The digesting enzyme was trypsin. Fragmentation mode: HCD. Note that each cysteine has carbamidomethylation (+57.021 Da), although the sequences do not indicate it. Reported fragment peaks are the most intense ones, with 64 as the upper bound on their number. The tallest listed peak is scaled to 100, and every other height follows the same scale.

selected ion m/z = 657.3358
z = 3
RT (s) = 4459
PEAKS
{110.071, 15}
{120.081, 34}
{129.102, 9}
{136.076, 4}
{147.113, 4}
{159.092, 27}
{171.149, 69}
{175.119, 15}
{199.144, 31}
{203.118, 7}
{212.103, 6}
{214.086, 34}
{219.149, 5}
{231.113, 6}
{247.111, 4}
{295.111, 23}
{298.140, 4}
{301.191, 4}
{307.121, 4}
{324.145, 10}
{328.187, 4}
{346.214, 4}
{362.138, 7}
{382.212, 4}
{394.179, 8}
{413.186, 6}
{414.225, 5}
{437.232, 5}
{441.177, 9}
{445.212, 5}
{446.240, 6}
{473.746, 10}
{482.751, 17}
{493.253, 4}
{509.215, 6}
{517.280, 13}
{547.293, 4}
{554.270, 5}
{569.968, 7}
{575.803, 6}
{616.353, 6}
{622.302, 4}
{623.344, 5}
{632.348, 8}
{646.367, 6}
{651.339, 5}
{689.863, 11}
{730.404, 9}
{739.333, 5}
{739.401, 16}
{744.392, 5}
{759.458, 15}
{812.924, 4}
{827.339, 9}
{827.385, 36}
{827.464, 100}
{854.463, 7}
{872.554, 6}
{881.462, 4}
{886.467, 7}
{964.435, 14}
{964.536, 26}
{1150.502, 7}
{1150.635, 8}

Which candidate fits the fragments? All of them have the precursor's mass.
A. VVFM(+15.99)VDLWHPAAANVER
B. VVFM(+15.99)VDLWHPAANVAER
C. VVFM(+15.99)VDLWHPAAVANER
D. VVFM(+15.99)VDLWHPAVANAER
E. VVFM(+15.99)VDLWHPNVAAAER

Option E. A count of matched b and y ions gives 8 for A, 7 for B, 7 for C, 7 for D and 10 for E.

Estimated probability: 99%
Annotated peaks: 110.071 [imm. H], 120.081 [imm. F], 159.092 [imm. W], 171.149 [a2], 175.119 [y1], 199.144 [b2], 328.187 [internal-VDL], 346.214 [b3], 382.212 [internal-PNVA], 414.225 [y8^2], 437.232 [internal-LWH], 446.240 [y4], 473.746 [y9-18^2], 482.751 [y9^2], 493.253 [b4], 509.215 [internal-FM(+15.99)VD], 517.280 [y5], 575.803 [y10^2], 616.353 [y6], 623.344 [y11-18^2], 632.348 [y11^2], 651.339 [p-18^3], 689.863 [y12^2], 730.404 [y7], 739.401 [y13^2]